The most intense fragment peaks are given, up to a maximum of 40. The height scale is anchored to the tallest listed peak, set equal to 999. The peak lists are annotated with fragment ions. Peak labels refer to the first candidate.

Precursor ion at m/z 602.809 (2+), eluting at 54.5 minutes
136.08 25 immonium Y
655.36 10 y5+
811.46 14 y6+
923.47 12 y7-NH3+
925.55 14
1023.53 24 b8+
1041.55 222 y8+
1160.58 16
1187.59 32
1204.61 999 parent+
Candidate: YTERAVFRY 0.99
PTMs: none
Matched intensity: 95%
Bond coverage: 4 of 8
From protein: Vacuolar protein sorting-associated protein 18 homolog (VPS18, Q9P253)
Position in protein: 381-389
Species: Homo sapiens
Neutral mass: 1203.603 Da

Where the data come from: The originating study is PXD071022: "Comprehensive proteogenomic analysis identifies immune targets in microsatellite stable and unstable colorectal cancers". organism=Homo sapiens. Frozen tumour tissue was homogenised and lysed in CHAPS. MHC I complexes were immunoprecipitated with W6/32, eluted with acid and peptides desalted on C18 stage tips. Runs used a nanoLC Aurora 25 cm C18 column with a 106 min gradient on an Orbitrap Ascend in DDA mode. Experimental condition: material: primary tumor tissue (colon); clinical group: colorectal adenocarcinoma; extract: HLA class I peptides (W6/32 immunoprecipitation). The analysis was done without digesting the sample with a protease. Instrument: Orbitrap Ascend.